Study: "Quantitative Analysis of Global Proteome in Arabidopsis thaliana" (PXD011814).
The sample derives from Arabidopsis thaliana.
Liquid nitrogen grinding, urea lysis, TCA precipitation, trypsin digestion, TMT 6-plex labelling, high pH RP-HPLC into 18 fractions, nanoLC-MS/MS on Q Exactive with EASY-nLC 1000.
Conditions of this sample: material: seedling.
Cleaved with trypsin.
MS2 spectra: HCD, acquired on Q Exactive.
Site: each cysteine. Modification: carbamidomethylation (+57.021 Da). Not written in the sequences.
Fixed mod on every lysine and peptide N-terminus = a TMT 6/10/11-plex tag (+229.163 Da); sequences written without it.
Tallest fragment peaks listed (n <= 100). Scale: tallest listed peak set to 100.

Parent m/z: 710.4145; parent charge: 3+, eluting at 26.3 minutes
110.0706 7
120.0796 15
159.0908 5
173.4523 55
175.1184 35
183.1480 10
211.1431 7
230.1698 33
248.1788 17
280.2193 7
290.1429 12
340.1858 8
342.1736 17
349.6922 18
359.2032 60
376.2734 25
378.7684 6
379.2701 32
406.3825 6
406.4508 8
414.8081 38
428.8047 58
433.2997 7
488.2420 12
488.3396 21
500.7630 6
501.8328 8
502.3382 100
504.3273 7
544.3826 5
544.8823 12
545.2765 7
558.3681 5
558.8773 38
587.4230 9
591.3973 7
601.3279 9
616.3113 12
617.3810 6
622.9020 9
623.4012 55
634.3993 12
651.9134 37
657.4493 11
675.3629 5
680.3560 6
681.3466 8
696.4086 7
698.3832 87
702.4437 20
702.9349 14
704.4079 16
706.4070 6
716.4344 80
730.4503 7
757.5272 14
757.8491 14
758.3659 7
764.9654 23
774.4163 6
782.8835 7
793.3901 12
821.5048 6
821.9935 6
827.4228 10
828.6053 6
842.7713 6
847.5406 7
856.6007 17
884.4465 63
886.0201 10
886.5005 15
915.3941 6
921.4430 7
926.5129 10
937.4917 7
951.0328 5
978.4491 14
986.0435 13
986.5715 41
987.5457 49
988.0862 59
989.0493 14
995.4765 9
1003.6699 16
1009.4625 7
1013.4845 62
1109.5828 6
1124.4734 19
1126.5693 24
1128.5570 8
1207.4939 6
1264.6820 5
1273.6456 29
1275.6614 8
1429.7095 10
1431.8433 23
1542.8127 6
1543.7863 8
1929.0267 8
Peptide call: KIGVFIEGEPIEPSR
P(correct): 99%
Mass error: -3.8 ppm
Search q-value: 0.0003
Measured neutral mass: 2128.222 Da
Order taken from the database: P13-S14
Interpreted peaks:
imm(F): 120.0796
y1: 175.1184
int. PI-CO: 183.1480
int. PI: 211.1431
cleaved tag: 230.1698
int. EPI: 340.1858
y3-NH3: 342.1736
y6²⁺: 349.6922
y3: 359.2032
b3²⁺: 379.2701
b4²⁺: 428.8047
y4: 488.2420
b5²⁺: 502.3382
b6²⁺: 558.8773
b1: 587.4230
y5: 601.3279
b7²⁺: 623.4012
b8²⁺: 651.9134
y6-NH3: 681.3466
y6: 698.3832
prec-H2O³⁺: 704.4079
b9²⁺: 716.4344
b3: 757.5272
b10²⁺: 764.9654
b11²⁺: 821.5048
y7: 827.4228
a4: 828.6053
b4: 856.6007
y8: 884.4465
b12²⁺: 886.0201
y9-H2O: 995.4765
b5: 1003.6699
y9: 1013.4845
y10: 1126.5693
y11: 1273.6456
y13: 1429.7095
b9: 1431.8433
y14: 1542.8127